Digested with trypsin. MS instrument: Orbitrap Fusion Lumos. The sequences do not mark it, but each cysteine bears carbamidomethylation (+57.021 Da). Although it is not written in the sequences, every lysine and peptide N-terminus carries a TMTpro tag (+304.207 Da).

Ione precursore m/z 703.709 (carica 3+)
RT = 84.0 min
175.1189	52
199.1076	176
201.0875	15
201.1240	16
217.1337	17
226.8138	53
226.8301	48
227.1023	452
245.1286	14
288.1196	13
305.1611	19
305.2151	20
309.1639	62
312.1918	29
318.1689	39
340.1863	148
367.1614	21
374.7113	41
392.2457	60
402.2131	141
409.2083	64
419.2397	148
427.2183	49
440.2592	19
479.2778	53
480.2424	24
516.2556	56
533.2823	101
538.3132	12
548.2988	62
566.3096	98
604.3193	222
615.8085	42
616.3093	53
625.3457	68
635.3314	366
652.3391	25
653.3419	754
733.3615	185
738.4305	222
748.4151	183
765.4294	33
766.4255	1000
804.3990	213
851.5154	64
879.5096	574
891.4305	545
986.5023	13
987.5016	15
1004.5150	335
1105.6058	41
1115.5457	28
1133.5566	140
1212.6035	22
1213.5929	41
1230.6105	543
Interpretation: SSSSLLPELSAEANPFR
Estimated probability: 99%
Modifications: only the fixed ones; Chemical formula: C86[13C]7H150N22[15N]2O31; Calculated mass: 2108.1074 Da; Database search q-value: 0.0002; Residues whose order the peaks leave open: P15-F16
Annotated peaks:
175.1189	52 <y1+>
199.1076	176 <int(PE-CO)>
201.0875	15 <int(AE)>
201.1240	16 <int(SL)>
217.1337	17 <int(PF-CO)>
226.8138	53 <unassigned>
226.8301	48 <unassigned>
227.1023	452 <int(PE)>
245.1286	14 <int(PF)>
288.1196	13 <int(SAE)>
305.1611	19 <y2-NH3+>
305.2151	20 <tag ion>
309.1639	62 <unassigned>
312.1918	29 <unassigned>
318.1689	39 <unassigned>
340.1863	148 <int(LPE)>
367.1614	21 <unassigned>
374.7113	41 <unassigned>
392.2457	60 <b1+>
402.2131	141 <y3-NH3+>
409.2083	64 <unassigned>
419.2397	148 <y3+>
427.2183	49 <int(PELS)>
440.2592	19 <unassigned>
479.2778	53 <b2+>
480.2424	24 <unassigned>
516.2556	56 <y4-NH3+>
533.2823	101 <y4+>
538.3132	12 <a3+>
548.2988	62 <b3-H2O+>
566.3096	98 <b3+>
604.3193	222 <y5+>
615.8085	42 <y11++>
616.3093	53 <y11++ 13C>
625.3457	68 <a4+>
635.3314	366 <b4-H2O+>
652.3391	25 <unassigned>
653.3419	754 <b4+>
733.3615	185 <y6+>
738.4305	222 <a5+>
748.4151	183 <b5-H2O+>
765.4294	33 <unassigned>
766.4255	1000 <b5+>
804.3990	213 <y7+>
851.5154	64 <a6+>
879.5096	574 <b6+>
891.4305	545 <y8+>
986.5023	13 <y9-H2O+>
987.5016	15 <y9-H2O+ 13C>
1004.5150	335 <y9+>
1105.6058	41 <b8+>
1115.5457	28 <y10-H2O+>
1133.5566	140 <y10+>
1212.6035	22 <y11-H2O+>
1213.5929	41 <y11-NH3+>
1230.6105	543 <y11+>